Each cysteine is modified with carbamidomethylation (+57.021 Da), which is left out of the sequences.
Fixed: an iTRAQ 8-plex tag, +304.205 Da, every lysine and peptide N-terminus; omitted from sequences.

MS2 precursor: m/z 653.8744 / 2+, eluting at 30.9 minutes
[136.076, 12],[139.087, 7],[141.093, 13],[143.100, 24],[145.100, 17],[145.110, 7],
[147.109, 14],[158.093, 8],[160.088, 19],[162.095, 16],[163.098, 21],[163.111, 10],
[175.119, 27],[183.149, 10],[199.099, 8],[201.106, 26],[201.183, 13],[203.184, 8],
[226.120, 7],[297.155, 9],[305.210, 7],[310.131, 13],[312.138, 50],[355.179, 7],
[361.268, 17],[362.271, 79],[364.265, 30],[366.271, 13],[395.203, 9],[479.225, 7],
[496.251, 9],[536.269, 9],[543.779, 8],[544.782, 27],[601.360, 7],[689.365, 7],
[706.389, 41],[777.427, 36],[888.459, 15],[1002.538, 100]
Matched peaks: [(706.389, "y(6)"), (777.427, "y(7)"), (175.119, "y(1)"), (888.459, "y(8)-NH3"), (136.076, "imm. Y"), (496.251, "y(4)"), (395.203, "y(3)"), (297.155, "internal QAP"), (158.093, "y(1)-NH3"), (479.225, "y(4)-NH3"), (601.360, "b(3)"), (305.210, "whole tag"), (689.365, "y(6)-NH3")]
Best hit: PQAPITGYR
Estimated confidence: very strong, 99%
Mods: only the fixed ones | Calculated mass: 1305.7348 Da | Precursor mass error: -0.4 ppm | Matched intensity: 25% | Bonds covered: 5 of 8 | Protein match: Fibronectin (FN1, P02751) | Location: 834-842 | Organism: Homo sapiens | Measured neutral mass: 1305.734 Da | Residues whose order the peaks leave open: P1-Q2, P4-I5, G7-Y8

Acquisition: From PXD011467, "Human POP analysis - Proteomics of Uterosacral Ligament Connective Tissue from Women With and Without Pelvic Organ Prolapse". The specimen is from Homo sapiens. Cleaved with trypsin. Instrument = Q Exactive.